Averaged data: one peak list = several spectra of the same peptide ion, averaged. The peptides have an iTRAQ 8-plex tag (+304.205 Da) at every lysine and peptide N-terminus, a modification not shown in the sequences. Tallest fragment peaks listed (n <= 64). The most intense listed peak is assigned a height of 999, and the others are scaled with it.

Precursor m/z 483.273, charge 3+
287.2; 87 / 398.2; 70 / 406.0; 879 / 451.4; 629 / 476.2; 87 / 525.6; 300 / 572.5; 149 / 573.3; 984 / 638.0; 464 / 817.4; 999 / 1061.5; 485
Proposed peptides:
#1 GGVIDEDALVR (confidence 90%)
Modifications: only the fixed ones | Bond coverage: 3 of 10
Fragment annotation: 573.3 y5; 287.2 y5^2; 817.4 y7; 1061.5 b8

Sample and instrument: Species of origin: Arabidopsis thaliana. Fragmented by CID. Fragments were measured at unit resolution, so match them within 0.5 m/z.